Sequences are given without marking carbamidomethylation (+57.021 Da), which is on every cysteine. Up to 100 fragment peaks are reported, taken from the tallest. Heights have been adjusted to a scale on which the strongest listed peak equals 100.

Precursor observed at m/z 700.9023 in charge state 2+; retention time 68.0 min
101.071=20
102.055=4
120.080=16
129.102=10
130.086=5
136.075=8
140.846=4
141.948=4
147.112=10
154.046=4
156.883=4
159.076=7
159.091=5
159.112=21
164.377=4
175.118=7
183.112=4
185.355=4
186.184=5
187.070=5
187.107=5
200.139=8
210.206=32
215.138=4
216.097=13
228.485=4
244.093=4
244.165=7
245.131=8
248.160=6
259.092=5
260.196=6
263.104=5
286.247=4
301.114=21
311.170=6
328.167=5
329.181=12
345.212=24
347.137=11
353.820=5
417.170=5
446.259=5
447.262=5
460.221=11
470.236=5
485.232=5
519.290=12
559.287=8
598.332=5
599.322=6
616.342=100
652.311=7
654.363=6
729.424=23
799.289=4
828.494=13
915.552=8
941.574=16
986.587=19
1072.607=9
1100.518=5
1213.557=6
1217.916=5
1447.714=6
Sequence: ISQMLVLPPFQK, probability 99%
Calculated mass: 1399.7897 Da | Precursor mass error: +0.2 ppm | Intensity explained: 46% | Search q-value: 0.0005 | Protein match: Histone acetyltransferase type B catalytic subunit (LOC116290066, A0A6P8HCX0) | Position in protein: 240-251 | Observed mass: 1399.790 Da
Assigned peaks:
101.071 → immonium Q
120.080 → immonium F
129.102 → y1-H2O
130.086 → y1-NH3
147.112 → y1
183.112 → b2-H2O
311.170 → b3-H2O
329.181 → b3
347.137 → internal SQM
460.221 → b4
470.236 → internal PPFQ
519.290 → y4
599.322 → y5-NH3
616.342 → y5
654.363 → b6-H2O
729.424 → y6
828.494 → y7
941.574 → y8
1072.607 → y9

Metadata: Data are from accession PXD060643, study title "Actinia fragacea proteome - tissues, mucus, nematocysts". The sample was prepared from Actinia fragacea. Experimental condition: material: nematocysts; extract: SDT buffer protein extract, trypsin digest. Proteolysis was carried out with trypsin. The instrument was Q Exactive HF.